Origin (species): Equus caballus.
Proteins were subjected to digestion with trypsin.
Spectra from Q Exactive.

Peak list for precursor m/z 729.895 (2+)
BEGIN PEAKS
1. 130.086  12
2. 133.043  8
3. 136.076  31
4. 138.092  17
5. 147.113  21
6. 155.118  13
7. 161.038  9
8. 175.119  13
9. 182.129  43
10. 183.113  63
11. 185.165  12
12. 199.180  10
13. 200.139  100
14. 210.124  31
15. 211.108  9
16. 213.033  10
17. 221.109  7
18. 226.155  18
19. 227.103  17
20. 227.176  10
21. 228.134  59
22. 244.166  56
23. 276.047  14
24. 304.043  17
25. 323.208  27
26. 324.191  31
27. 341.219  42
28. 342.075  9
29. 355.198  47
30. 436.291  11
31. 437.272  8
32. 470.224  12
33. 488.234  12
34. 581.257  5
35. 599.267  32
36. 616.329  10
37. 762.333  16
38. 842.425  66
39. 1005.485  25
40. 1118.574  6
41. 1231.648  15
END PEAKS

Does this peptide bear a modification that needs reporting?
No modifications to list.

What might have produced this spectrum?
QVLLYPEKDEPK (99%)

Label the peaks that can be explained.
  147.113 y(1)
  244.166 y(2)
  488.234 y(4)
  616.329 y(5)
  842.425 y(7)
  1005.485 y(8)
  1118.574 y(9)
  1231.648 y(10)
  228.134 b(2)
  341.219 b(3)
  130.086 y(1)-NH3
  226.155 y(2)-H2O
  355.198 y(3)-H2O
  470.224 y(4)-H2O
  210.124 b(2)-H2O
  211.108 b(2)-NH3
  323.208 b(3)-H2O
  324.191 b(3)-NH3
  436.291 b(4)-H2O
  437.272 b(4)-NH3
  200.139 a(2)
  199.180 LL-CO internal
  227.103 PE internal
  227.176 LL internal
  599.267 PEKDE internal
  136.076 Y immonium

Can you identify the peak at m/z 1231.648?
Peak m/z 1231.648 -> y(10): the last 10 residues (LLYPEKDEPK), charge 1+.

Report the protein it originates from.
Apolipoprotein B (APOB, A0A3Q2HRX3), residues 135 to 146.

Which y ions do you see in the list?
y1, y2, y4, y5, y7, y8, y9 and y10.